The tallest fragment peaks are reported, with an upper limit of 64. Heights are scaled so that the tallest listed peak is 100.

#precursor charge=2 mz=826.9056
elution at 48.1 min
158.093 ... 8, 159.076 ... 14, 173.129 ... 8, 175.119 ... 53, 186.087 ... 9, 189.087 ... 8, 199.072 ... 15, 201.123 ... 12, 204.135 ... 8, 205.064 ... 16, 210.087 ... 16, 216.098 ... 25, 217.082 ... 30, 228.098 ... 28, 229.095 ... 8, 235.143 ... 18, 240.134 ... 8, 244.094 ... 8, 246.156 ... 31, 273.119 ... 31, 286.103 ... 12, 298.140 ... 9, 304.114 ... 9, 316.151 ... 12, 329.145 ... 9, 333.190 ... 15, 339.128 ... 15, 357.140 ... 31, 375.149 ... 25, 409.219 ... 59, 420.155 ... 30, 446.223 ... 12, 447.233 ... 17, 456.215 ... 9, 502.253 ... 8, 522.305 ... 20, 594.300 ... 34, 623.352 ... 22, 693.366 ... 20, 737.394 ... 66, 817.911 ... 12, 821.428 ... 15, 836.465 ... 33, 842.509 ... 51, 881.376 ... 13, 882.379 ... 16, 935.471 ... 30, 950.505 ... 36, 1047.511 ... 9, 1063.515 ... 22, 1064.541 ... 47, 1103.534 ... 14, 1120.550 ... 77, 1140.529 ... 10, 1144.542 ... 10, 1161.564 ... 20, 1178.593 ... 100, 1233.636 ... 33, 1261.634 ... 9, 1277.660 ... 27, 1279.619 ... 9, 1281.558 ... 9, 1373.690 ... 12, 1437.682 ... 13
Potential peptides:
  SQGM[Oxidation]IGQNQVFNGTR (90%)
Chemical formula: C67H109N23O24S | Theoretical neutral mass: 1651.7737 Da | Mass error: +13.9 ppm | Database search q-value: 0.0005 | Precursor neutral mass: 1651.797 Da
Fragment assignments:
158.093 ... 8 <y1-NH3>, 159.076 ... 14 <?>, 173.129 ... 8 <?>, 175.119 ... 53 <y1>, 186.087 ... 9 <?>, 189.087 ... 8 <?>, 199.072 ... 15 <b2-NH3>, 201.123 ... 12 <?>, 204.135 ... 8 <?>, 205.064 ... 16 <?>, 210.087 ... 16 <?>, 216.098 ... 25 <b2>, 217.082 ... 30 <?>, 228.098 ... 28 <?>, 229.095 ... 8 <?>, 235.143 ... 18 <?>, 240.134 ... 8 <?>, 244.094 ... 8 <?>, 246.156 ... 31 <?>, 273.119 ... 31 <b3>, 286.103 ... 12 <?>, 298.140 ... 9 <?>, 304.114 ... 9 <?>, 316.151 ... 12 <?>, 329.145 ... 9 <?>, 333.190 ... 15 <y3>, 339.128 ... 15 <?>, 357.140 ... 31 <?>, 375.149 ... 25 <?>, 409.219 ... 59 <?>, 420.155 ... 30 <b4>, 446.223 ... 12 <?>, 447.233 ... 17 <y4>, 456.215 ... 9 <?>, 502.253 ... 8 <?>, 522.305 ... 20 <?>, 594.300 ... 34 <y5>, 623.352 ... 22 <?>, 693.366 ... 20 <y6>, 737.394 ... 66 <?>, 817.911 ... 12 <?>, 821.428 ... 15 <y7>, 836.465 ... 33 <?>, 842.509 ... 51 <?>, 881.376 ... 13 <?>, 882.379 ... 16 <?>, 935.471 ... 30 <y8>, 950.505 ... 36 <?>, 1047.511 ... 9 <?>, 1063.515 ... 22 <?>, 1064.541 ... 47 <?>, 1103.534 ... 14 <y10-NH3>, 1120.550 ... 77 <y10>, 1140.529 ... 10 <?>, 1144.542 ... 10 <?>, 1161.564 ... 20 <?>, 1178.593 ... 100 <?>, 1233.636 ... 33 <y11>, 1261.634 ... 9 <?>, 1277.660 ... 27 <?>, 1279.619 ... 9 <?>, 1281.558 ... 9 <?>, 1373.690 ... 12 <y13-CH4SO>, 1437.682 ... 13 <y13>

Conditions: Digestion of the proteins employed trypsin. Run on Q Exactive.